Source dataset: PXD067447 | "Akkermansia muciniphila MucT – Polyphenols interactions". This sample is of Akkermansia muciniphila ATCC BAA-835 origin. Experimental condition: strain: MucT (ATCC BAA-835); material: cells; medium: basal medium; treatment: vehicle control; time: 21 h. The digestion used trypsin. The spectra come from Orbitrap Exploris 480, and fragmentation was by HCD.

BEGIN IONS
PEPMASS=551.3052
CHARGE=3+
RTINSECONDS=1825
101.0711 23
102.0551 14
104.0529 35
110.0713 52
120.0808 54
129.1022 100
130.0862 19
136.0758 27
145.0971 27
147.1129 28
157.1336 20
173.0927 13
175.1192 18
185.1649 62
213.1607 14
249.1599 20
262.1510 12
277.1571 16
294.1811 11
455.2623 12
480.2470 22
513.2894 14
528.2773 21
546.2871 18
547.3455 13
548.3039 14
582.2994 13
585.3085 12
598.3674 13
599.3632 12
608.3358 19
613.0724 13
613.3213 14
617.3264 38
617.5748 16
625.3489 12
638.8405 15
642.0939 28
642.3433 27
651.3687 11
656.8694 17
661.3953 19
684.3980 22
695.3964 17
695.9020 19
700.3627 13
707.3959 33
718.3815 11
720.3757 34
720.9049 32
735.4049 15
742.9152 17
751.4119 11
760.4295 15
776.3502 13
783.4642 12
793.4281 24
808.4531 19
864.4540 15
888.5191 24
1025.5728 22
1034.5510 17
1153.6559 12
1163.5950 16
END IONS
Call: LVYLEGIEKSPEFK
P(correct): 0.99
Also possible: none in contention
Chemical formula: C78H122N16O23
Calculated mass: 1650.8869 Da
Backbone bonds with an ion: 8 of 13
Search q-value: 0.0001
From protein: Small ribosomal subunit protein uS2 (rpsB, B2UPX6)
Residues: 114-127
Neutral mass: 1650.894 Da
Residues the ladder does not order: L1-V2, G6-I7, K9-E12
Identified fragments: y1-H2O+ 129.10; a2+ 185.16; F immonium 120.08; y12++ 720.38; y1+ 147.11; Y immonium 136.08; y1-NH3+ 130.09; y9+ 1034.55; y10+ 1163.60; y2-NH3+ 277.16; y7+ 864.45; y6+ 735.40; y11++ 638.84; b2+ 213.16; E immonium 102.06; y10++ 582.30; y2+ 294.18; y6-NH3+ 718.38